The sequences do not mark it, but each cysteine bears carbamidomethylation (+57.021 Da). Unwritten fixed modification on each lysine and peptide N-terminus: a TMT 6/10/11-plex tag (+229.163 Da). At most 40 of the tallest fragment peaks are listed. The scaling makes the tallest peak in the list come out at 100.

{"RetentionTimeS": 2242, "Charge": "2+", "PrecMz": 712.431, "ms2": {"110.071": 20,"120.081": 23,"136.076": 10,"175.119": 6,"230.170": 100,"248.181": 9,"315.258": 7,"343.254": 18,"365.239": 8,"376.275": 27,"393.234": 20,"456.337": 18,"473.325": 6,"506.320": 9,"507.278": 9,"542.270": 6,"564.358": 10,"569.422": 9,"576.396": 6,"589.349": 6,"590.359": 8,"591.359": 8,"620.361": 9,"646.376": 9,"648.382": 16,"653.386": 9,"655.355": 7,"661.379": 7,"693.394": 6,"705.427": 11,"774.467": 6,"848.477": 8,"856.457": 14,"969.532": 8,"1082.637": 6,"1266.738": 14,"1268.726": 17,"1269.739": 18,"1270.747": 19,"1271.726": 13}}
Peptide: YNLVESLK, probability 0.99
Modifications: only the fixed ones | Calculated monoisotopic mass: 1422.8488 Da | Backbone bonds with an ion: 6 of 7 | Organism: Homo sapiens | Measured neutral mass: 1422.847 Da | Specificity: one end was not made by the enzyme
Assigned peaks:
| m/z | ion |
|---|---|
| 136.076 | Y immonium |
| 230.170 | cleaved tag |
| 365.239 | a1+ |
| 376.275 | y1+ |
| 393.234 | b1+ |
| 507.278 | b2+ |
| 576.396 | y3+ |
| 620.361 | b3+ |
| 705.427 | y4+ |
| 848.477 | b5+ |

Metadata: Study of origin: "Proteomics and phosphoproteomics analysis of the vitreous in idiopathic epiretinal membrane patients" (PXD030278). Organism(s): Homo sapiens. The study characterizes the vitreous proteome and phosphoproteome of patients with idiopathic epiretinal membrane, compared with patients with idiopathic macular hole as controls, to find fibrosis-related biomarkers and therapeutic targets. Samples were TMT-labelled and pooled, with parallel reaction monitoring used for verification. Sample conditions: material: vitreous humor. Proteolytic enzyme: trypsin. Recorded with HCD fragmentation (instrument: Orbitrap Exploris 480).